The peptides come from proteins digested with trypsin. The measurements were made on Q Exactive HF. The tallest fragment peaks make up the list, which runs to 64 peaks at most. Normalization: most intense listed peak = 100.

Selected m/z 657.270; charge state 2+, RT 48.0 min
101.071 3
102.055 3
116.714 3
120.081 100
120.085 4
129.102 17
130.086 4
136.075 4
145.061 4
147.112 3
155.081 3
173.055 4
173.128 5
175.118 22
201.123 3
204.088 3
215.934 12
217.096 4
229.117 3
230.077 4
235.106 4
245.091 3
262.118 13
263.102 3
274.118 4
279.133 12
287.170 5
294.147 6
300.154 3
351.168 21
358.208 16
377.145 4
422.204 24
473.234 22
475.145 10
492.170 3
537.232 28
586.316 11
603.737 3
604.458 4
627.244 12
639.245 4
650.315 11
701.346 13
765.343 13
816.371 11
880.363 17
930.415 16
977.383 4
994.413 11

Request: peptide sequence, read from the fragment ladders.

The neutral mass calculated from the precursor m/z 657.270 and charge 2+ is 1312.525 Da.

y series | from C-terminus | start H2O + H+ (19.018):
y1 147.112: +128.094 = K
y2 294.147: +147.035 = M(+15.99)
y3 351.168: +57.021 = G
y4 422.204: +71.036 = A
y5 537.232: +115.028 = D
y6 650.315: +113.083 = L/I
y7 765.343: +115.028 = D
y8 880.363: +115.020 = D
y9 994.413: +114.050 = N
Remaining mass between the last y ion and MH+: 319.12 = residues left unassigned

Partial sequence: [gap 319.12]NDDLDAGM(+15.99)K. Any L could be I.

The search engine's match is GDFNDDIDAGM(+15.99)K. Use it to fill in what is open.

GDF weighs 319.117, for the gap of 319.12.
Its calculated mass is 1312.524 Da, and the precursor gives 1312.525.

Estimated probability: 0.99
Peak annotations: 120.081 is immonium F, 129.102 is y1-H2O, 130.086 is y1-NH3, 145.061 is a2, 147.112 is y1, 173.055 is b2, 201.123 is internal-DI-CO, 229.117 is internal-DI, 230.077 is internal-ND, 235.106 is internal-DF-CO, 262.118 is internal-FN, 263.102 is internal-DF, 287.170 is y3-CH4SO, 294.147 is y2, 300.154 is internal-IDA, 351.168 is y3, 358.208 is y4-CH4SO, 377.145 is internal-DFN, 422.204 is y4, 473.234 is y5-CH4SO, 492.170 is internal-DFND, 537.232 is y5, 586.316 is y6-CH4SO, 650.315 is y6, 701.346 is y7-CH4SO, 765.343 is y7, 816.371 is y8-CH4SO, 880.363 is y8, 930.415 is y9-CH4SO, 977.383 is y9-NH3, 994.413 is y9